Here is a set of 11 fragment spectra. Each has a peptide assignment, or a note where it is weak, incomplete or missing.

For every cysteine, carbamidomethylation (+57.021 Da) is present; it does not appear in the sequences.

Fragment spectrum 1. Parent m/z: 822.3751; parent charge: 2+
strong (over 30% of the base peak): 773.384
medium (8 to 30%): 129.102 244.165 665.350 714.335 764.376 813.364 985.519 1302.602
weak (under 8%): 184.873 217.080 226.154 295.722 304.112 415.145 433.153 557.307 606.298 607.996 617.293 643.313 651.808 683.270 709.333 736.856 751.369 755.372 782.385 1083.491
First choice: no reliable match

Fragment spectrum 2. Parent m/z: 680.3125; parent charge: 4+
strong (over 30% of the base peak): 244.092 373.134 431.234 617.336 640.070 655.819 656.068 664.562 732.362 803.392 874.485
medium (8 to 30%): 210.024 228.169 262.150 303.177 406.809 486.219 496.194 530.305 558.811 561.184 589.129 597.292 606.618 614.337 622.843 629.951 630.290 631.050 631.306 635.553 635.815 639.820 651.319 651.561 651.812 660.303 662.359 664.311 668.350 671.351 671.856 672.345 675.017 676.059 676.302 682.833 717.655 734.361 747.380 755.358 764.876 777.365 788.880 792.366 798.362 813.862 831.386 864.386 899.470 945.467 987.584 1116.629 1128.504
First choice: KVELS[Phospho]ESEEDKGSKM[Oxidation]AAADSVQQR - 0.60 / KVELSES[Phospho]EEDKGSKM[Oxidation]AAADSVQQR - 0.40
Too few site-determining ions to place the modification firmly.
Fragment annotation for the first candidate: 803.392 [y(7)], 732.362 [y(6)], 656.068 [prec-H3PO4 4+ iso1], 617.336 [y(5)], 655.819 [prec-H3PO4 4+], 431.234 [y(3)], 664.562 [prec-CH4SO 4+ iso1], 945.467 [y(9)], 664.311 [prec-CH4SO 4+], 530.305 [y(4)], 764.876 [b(14)-H3PO4 2+], 676.302 [prec-NH3 4+ iso1], 682.833 [y(13) 2+], 676.059 [prec-NH3 4+], 1128.504 [b(10)-H3PO4], 303.177 [y(2)], 813.862 [b(14) 2+], 228.169 [b(2)], 668.350 [b(6)-H3PO4]

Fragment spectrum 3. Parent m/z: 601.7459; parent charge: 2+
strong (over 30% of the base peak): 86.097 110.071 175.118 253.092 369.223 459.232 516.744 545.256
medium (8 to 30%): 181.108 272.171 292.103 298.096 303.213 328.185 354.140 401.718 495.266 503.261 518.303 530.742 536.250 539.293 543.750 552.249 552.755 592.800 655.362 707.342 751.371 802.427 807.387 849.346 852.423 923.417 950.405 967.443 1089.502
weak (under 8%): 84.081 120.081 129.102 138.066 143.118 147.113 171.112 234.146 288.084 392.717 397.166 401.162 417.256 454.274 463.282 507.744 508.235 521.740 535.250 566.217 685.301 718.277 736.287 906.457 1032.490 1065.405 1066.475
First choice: HDTPDTS[Phospho]PPR - 0.90 / HDTPDT[Phospho]SPPR - 0.10
Too few site-determining ions to place the modification firmly.
Precursor error: +0.6 ppm; Order not fixed by the main ion series: H1-D2, P4-D5, T6-S7
Fragment annotation for the first candidate: 110.071 [H immonium], 253.092 [b(2)], 369.223 [y(3)], 175.118 [y(1)], 552.755 [prec-H3PO4 2+], 354.140 [b(3)], 751.371 [y(7)-H3PO4], 852.423 [y(8)-H3PO4], 967.443 [y(9)-H3PO4], 849.346 [y(7)], 272.171 [y(2)], 539.293 [y(5)-H3PO4], 736.287 [b(7)-H3PO4], 566.217 [b(5)]

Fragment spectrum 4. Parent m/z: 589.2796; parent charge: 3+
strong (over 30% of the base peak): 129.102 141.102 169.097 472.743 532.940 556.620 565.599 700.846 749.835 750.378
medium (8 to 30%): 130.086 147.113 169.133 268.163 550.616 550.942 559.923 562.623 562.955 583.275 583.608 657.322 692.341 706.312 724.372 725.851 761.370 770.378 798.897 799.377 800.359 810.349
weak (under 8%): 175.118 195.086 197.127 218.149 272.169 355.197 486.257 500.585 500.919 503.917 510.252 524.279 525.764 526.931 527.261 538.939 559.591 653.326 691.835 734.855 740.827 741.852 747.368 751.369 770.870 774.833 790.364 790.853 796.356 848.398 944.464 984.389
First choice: unassigned

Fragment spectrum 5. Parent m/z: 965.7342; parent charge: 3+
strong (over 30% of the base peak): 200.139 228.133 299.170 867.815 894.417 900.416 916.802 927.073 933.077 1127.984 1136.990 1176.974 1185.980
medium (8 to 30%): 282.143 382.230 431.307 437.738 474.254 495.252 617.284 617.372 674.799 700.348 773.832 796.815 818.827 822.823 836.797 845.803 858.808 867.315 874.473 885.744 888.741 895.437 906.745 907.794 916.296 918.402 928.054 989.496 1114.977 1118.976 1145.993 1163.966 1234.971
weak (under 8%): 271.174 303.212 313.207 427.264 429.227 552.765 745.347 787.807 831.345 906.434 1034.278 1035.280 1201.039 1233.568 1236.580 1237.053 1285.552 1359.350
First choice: NLAKPGVTS[Phospho]TSDS[Phospho]EDEDDQEGEKKR - 0.35 / NLAKPGVTSTS[Phospho]DS[Phospho]EDEDDQEGEKKR - 0.30 / NLAKPGVT[Phospho]STSDS[Phospho]EDEDDQEGEKKR - 0.25 / NLAKPGVTST[Phospho]SDS[Phospho]EDEDDQEGEKKR - 0.10
Too few site-determining ions to place the modification firmly.
Fragment annotation for the first candidate: 200.139 [a(2)], 228.133 [b(2)], 933.077 [prec-H3PO4 3+], 299.170 [b(3)], 1185.980 [y(21)-H3PO4 2+], 1234.971 [y(21) 2+], 495.252 [y(8) 2+], 617.372 [y(5)], 874.473 [y(7)], 437.738 [y(7) 2+], 617.284 [y(10) 2+], 822.823 [y(13) 2+], 773.832 [y(13)-H3PO4 2+], 989.496 [y(8)], 431.307 [y(3)], 674.799 [y(11) 2+], 282.143 [b(3)-NH3], 1233.568 [y(10)], 303.212 [y(2)], 429.227 [y(7)-NH3 2+], 552.765 [y(9) 2+], 1285.552 [y(23)-H3PO4 2+], 427.264 [b(4)], 271.174 [a(3)], 831.345 [y(14)-H3PO4 2+]

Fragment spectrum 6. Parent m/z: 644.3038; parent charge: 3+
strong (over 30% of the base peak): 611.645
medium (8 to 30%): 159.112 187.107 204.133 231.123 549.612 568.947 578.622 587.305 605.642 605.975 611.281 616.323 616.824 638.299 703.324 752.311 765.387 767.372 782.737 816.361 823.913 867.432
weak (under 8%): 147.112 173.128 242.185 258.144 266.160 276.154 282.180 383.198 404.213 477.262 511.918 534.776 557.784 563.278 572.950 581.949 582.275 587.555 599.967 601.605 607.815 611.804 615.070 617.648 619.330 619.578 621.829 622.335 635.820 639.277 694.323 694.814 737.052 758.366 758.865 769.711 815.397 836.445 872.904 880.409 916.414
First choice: VSLKGNRES[Phospho]DGFREEK - 0.99
Precursor error: -2.6 ppm; Order not fixed by the main ion series: G5-S9, G11-E14
Fragment annotation: 611.645 [prec-H3PO4 3+], 703.324 [y(12)-H3PO4 2+], 767.372 [y(13)-H3PO4 2+], 752.311 [y(12) 2+], 823.913 [y(14)-H3PO4 2+], 867.432 [y(15)-H3PO4 2+], 611.281 [y(15) 3+], 765.387 [y(6)], 187.107 [b(2)], 159.112 [a(2)], 638.299 [prec-H2O 3+], 816.361 [y(13) 2+], 582.275 [y(14) 3+], 282.180 [b(3)-H2O], 872.904 [y(14) 2+], 147.112 [y(1)], 276.154 [y(2)], 242.185 [int. LK], 534.776 [b(10)-H3PO4 2+], 383.198 [y(6) 2+], 916.414 [y(15) 2+], 477.262 [b(9)-H3PO4 2+], 880.409 [y(7)], 563.278 [b(11)-H3PO4 2+], 258.144 [y(2)-H2O]

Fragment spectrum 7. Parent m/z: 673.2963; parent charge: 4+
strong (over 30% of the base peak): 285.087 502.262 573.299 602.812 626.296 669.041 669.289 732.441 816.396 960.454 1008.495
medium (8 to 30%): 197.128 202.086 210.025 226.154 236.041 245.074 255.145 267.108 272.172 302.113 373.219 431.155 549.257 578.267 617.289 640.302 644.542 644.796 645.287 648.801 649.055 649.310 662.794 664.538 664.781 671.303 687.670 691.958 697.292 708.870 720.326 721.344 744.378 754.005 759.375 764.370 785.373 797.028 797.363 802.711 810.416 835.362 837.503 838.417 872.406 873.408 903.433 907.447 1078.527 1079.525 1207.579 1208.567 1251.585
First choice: WDET[Phospho]PKTERDTPGHGSGWAETPR - 0.60 / WDETPKTERDT[Phospho]PGHGSGWAETPR - 0.30 / WDETPKT[Phospho]ERDTPGHGSGWAETPR - 0.10
Too few site-determining ions to place the modification firmly.
Fragment annotation for the first candidate: 573.299 [y(5)], 626.296 [y(12) 2+], 960.454 [y(9)], 502.262 [y(4)], 669.041 [prec-NH3 4+], 669.289 [prec-NH3 4+ iso1], 816.396 [y(7)], 373.219 [y(3)], 671.303 [b(11)-H3PO4 2+], 903.433 [y(8)], 759.375 [y(6)], 302.113 [b(2)], 797.363 [y(21) 3+ iso1], 549.257 [y(10) 2+], 649.310 [prec-H3PO4 4+ iso2], 835.362 [y(22) 3+], 272.172 [y(2)], 617.289 [y(12)-H2O 2+], 649.055 [prec-H3PO4 4+ iso1], 255.145 [y(2)-NH3], 1251.585 [y(12)], 797.028 [y(21) 3+], 754.005 [y(20) 3+], 202.086 [int. GSG], 648.801 [prec-H3PO4 4+], 431.155 [b(3)], 245.074 [int. DE], 226.154 [int. PK]

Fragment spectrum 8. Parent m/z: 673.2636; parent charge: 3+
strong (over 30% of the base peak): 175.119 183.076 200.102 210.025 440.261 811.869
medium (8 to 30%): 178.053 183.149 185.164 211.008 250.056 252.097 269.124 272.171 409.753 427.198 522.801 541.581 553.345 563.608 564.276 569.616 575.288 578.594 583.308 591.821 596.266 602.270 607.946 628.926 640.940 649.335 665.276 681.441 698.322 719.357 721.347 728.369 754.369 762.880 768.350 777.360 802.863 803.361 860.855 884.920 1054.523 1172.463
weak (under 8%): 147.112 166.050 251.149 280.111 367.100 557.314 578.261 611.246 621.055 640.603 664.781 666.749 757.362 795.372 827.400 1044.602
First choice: AQS[Phospho]GTDS[Phospho]S[Phospho]PEHKIPAPR - 0.95
Precursor error: -2.7 ppm; Order not fixed by the main ion series: A1-Q2, G4-S8, P9-E10, P14-A15
Fragment annotation: 440.261 [y(4)], 200.102 [b(2)], 175.119 [y(1)], 183.076 [b(2)-NH3], 553.345 [y(5)], 522.801 [y(9) 2+], 409.753 [y(7) 2+], 860.855 [y(15)-H3PO4 2+], 777.360 [y(14)-H3PO4 2+], 681.441 [y(6)], 269.124 [b(3)-H3PO4], 272.171 [y(2)], 698.322 [y(12)-H3PO4 2+], 640.940 [prec-H3PO4 3+ iso1], 367.100 [b(3)], 1044.602 [y(9)], 557.314 [y(10)-H3PO4 2+], 640.603 [prec-H3PO4 3+]

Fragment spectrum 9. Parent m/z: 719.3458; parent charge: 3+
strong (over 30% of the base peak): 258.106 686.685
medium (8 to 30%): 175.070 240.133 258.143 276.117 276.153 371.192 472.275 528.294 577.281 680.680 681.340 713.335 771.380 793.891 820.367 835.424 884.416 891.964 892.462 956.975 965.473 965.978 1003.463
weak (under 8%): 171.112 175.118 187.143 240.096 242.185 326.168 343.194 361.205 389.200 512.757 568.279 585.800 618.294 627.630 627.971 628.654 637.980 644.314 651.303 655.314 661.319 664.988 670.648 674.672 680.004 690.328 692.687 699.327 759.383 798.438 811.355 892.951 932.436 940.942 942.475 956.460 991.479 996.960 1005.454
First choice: SSTLKNQEDEKTRS[Phospho]PVEK - 0.95
Precursor error: -0.1 ppm; Order not fixed by the main ion series: N6-Q7, E8-D9, K11-S14, P15-V16
Fragment annotation: 686.685 [prec-H3PO4 3+], 258.106 [b(3)-H2O], 472.275 [y(4)], 793.891 [b(14)-H3PO4 2+], 258.143 [y(2)-H2O], 771.380 [y(13)-H3PO4 2+], 276.153 [y(2)], 835.424 [y(14)-H3PO4 2+], 713.335 [prec-H2O 3+], 820.367 [y(13) 2+], 276.117 [b(3)], 884.416 [y(14) 2+], 528.294 [y(9)-H3PO4 2+], 371.192 [b(4)-H2O], 577.281 [y(9) 2+], 1003.463 [b(9)], 956.975 [b(17)-H3PO4 2+ iso1], 175.070 [b(2)], 940.942 [b(16) 2+], 1005.454 [b(17) 2+], 956.460 [b(17)-H3PO4 2+], 942.475 [y(16)-H3PO4 2+], 661.319 [y(16) 3+], 627.971 [y(15) 3+ iso1], 798.438 [y(7)-H3PO4], 361.205 [a(4)], 585.800 [y(10)-H3PO4 2+], 991.479 [y(16) 2+], 811.355 [y(13)-H2O 2+], 389.200 [b(4)], 759.383 [b(7)], 690.328 [y(17) 3+], 242.185 [int. LK], 512.757 [y(8) 2+], 568.279 [y(9)-H2O 2+], 326.168 [int. PVE], 932.436 [b(16)-NH3 2+], 627.630 [y(15) 3+], 699.327 [y(11) 2+], 996.960 [b(17)-NH3 2+]

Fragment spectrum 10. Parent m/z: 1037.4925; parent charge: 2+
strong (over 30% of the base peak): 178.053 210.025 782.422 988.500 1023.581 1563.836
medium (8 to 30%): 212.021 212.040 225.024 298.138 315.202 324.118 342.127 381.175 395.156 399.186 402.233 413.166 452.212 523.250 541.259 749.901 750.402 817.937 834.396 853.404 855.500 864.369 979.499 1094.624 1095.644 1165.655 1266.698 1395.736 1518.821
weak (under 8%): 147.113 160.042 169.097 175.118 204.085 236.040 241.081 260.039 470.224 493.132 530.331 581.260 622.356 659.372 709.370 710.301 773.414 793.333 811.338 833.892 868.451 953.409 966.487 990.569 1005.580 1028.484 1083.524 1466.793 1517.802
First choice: [Acetyl]-S[Phospho]ETAPAETAAPAPVEKSPAK - 0.95
Precursor error: +1.8 ppm; Order not fixed by the main ion series: S1-E2, P11-A12, P13-V14, P18-A19
Fragment annotation: 988.500 [prec-H3PO4 2+], 782.422 [y(16) 2+], 1023.581 [y(10)], 1563.836 [y(16)], 1266.698 [y(13)], 1094.624 [y(11)], 413.166 [b(4)-H3PO4], 298.138 [int. PAE], 541.259 [int. PAETAA], 1165.655 [y(12)], 855.500 [y(8)], 342.127 [b(3)-H3PO4], 399.186 [int. ETAP], 1395.736 [y(14)], 1095.644 [y(11) iso1], 315.202 [y(3)], 402.233 [y(4)], 817.937 [y(17) 2+], 470.224 [int. PAETA], 710.301 [b(7)-H3PO4], 773.414 [y(16)-H2O 2+], 169.097 [int. AP], 622.356 [int. PAPVEK], 1005.580 [y(10)-H2O], 147.113 [y(1)], 1466.793 [y(15)], 659.372 [y(6)], 953.409 [b(10)-H3PO4], 1028.484 [prec-H2O 2+], 811.338 [b(8)-H3PO4], 241.081 [b(2)-H3PO4], 493.132 [b(4)-H2O], 530.331 [y(5)], 868.451 [y(18) 2+], 581.260 [b(6)-H3PO4]

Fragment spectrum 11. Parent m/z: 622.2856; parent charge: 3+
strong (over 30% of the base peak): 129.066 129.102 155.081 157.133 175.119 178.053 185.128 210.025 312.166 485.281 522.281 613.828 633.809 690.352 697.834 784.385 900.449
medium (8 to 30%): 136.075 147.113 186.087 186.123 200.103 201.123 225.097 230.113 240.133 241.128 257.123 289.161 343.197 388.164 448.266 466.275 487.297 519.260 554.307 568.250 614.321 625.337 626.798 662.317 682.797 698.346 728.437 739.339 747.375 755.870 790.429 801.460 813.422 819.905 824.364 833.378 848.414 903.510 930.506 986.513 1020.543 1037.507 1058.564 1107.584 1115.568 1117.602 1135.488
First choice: AGAGMITQHSSTAS[Phospho]PVNR - 0.98
Precursor error: +2.7 ppm; Order not fixed by the main ion series: A1-G2, T7-Q8, H9-S11, T12-S14, P15-V16
Fragment annotation: 485.281 [y(4)], 129.066 [b(2)], 175.119 [y(1)], 784.385 [y(15)-H3PO4 2+], 690.352 [y(13)-H3PO4 2+], 633.809 [y(12)-H3PO4 2+], 900.449 [y(9)-H3PO4], 519.260 [y(10)-H3PO4 2+], 186.087 [int. GAG], 225.097 [int. HS], 813.422 [y(8)-H3PO4], 568.250 [y(10) 2+], 200.103 [b(3)], 230.113 [int. TQ], 1037.507 [y(10)-H3PO4], 682.797 [y(12) 2+], 1135.488 [y(10)], 848.414 [y(17)-H3PO4 2+], 625.337 [y(6)-H3PO4], 755.870 [y(14)-H3PO4 2+], 289.161 [y(2)], 833.378 [y(15) 2+], 819.905 [y(16)-H3PO4 2+], 554.307 [y(5)-H3PO4], 343.197 [int. ITQ], 388.164 [b(5)], 257.123 [b(4)], 824.364 [y(7)]

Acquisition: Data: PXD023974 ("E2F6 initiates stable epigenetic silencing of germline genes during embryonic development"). Source organism: Mus musculus. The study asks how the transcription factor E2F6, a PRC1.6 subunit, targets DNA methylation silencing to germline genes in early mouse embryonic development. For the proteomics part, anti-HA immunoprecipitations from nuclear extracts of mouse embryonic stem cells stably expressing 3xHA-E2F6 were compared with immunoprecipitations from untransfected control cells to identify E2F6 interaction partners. Acquired on Q Exactive Plus.